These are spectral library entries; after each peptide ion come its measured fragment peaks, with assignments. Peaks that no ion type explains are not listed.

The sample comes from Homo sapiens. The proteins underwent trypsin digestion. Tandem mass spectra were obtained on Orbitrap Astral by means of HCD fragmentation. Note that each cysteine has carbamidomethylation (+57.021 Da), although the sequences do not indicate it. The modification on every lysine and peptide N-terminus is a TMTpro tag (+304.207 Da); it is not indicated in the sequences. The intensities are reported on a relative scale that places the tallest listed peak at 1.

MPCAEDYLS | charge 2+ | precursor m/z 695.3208
136.08	1.00 [imm Y]
436.25	0.62 [b1]
1008.44	0.43 [b6]
693.33	0.25 [b3]
764.37	0.16 [b4]
1171.51	0.13 [b7]
258.09	0.12 [internal PC]
408.26	0.09 [a1]
305.22	0.08 [cleaved tag]
316.11	0.07 [internal AED]
665.35	0.07 [a3]
201.12	0.06 [y2-H2O]
232.07	0.06 [internal CA]
936.38	0.05 [y8-H2O]
476.15	0.04 [internal CAED]
201.09	0.04 [internal AE]
Match confidence: 0.95

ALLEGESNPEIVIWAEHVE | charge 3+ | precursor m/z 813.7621
227.10	1.00 [internal PE]
489.34	0.99 [b2]
110.07	0.74 [imm H]
602.42	0.74 [b3]
731.46	0.57 [b4]
376.25	0.57 [b1]
340.19	0.51 [internal PEI]
917.53	0.41 [b6]
439.25	0.39 [internal PEIV]
1118.60	0.36 [b8]
384.19	0.33 [y3]
159.09	0.33 [imm W]
883.43	0.32 [y7]
187.07	0.32 [internal EG]
199.11	0.27 [internal PE-CO]
247.13	0.27 [y2]
574.42	0.26 [a3]
770.34	0.22 [y6]
237.14	0.21 [internal HV]
366.18	0.20 [y3-H2O]
209.14	0.20 [internal HV-CO]
987.55	0.18 [b7-H2O isotope]
986.54	0.16 [b7-H2O]
454.23	0.16 [internal NPEI]
274.10	0.15 [internal GES]
338.14	0.15 [internal AEH]
437.21	0.15 [internal AEHV]
982.50	0.15 [y8]
788.49	0.14 [b5]
524.23	0.14 [internal WAEH]
387.17	0.14 [internal WAE]
356.22	0.14 [internal LLE]
889.54	0.13 [a6]
267.11	0.13 [internal EH]
Match confidence: 0.99

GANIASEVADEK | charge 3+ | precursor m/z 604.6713
547.32	1.00 [b3]
451.32	0.49 [y1]
695.39	0.29 [y3]
731.44	0.28 [b5]
562.35	0.26 [y2-H2O]
766.42	0.22 [y4]
305.22	0.13 [cleaved tag]
433.27	0.13 [b2]
660.40	0.11 [b4]
580.36	0.10 [y2]
748.42	0.10 [y4-H2O]
800.46	0.08 [b6-H2O]
818.47	0.07 [b6]
Match confidence: 0.99